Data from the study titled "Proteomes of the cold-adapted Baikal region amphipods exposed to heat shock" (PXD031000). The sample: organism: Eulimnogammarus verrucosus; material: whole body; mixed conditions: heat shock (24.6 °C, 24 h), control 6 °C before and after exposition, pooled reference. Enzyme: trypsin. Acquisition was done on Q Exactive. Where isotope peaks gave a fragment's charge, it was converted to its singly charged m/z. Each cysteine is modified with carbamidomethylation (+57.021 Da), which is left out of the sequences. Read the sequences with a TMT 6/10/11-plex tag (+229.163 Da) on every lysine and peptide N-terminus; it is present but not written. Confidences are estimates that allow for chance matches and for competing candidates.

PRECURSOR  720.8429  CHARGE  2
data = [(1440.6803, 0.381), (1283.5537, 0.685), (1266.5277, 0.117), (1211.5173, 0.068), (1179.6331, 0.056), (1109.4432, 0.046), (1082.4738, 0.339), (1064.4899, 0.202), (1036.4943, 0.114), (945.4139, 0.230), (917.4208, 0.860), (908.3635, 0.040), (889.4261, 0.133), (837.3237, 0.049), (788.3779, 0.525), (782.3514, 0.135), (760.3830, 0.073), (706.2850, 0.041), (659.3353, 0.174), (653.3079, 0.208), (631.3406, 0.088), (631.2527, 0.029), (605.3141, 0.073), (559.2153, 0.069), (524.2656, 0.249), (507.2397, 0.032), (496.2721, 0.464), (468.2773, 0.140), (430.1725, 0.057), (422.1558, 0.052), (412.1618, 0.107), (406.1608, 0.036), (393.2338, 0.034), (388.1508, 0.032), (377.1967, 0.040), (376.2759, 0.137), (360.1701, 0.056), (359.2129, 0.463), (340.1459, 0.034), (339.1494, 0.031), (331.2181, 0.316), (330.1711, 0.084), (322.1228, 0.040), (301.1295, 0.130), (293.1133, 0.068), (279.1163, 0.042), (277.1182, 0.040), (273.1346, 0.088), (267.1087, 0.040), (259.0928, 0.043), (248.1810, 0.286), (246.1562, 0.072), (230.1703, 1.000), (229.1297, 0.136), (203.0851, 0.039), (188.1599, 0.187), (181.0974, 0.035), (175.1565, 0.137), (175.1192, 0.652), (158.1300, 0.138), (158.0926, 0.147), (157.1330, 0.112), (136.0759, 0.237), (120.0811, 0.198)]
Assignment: EHYEEFMAR (99%)
Calculated monoisotopic mass: 1439.6706 Da
Precursor neutral mass: 1439.671 Da
Fragment ions:
- tag ion, 230.1703
- b5, 917.4208
- y1, 175.1192
- b4, 788.3779
- b2, 496.2721
- b1, 359.2129
- prec, 1440.6803
- y8, 1082.4738
- a1, 331.2181
- y4, 524.2656
- imm Y, 136.0759
- y7, 945.4139
- y5, 653.3079
- b6, 1064.4899
- imm F, 120.0811
- b3, 659.3353
- y1-NH3, 158.0926
- a2, 468.2773
- y2-NH3, 229.1297
- y6, 782.3514
- a5, 889.4261
- internal HY, 301.1295
- a6, 1036.4943
- internal HYE-H2O, 412.1618
- internal HY-CO, 273.1346
- a3, 631.3406
- a4, 760.3830
- y2, 246.1562
- internal HYEE, 559.2153
- internal YE, 293.1133
- internal HYE, 430.1725
- y3-NH3, 360.1701
- internal YEE, 422.1558
- internal EE, 259.0928
- internal FM, 279.1163
- internal EF, 277.1182
- y3, 377.1967
- internal MA, 203.0851
- internal EEF, 406.1608
- y4-NH3, 507.2397
- internal EEF-H2O, 388.1508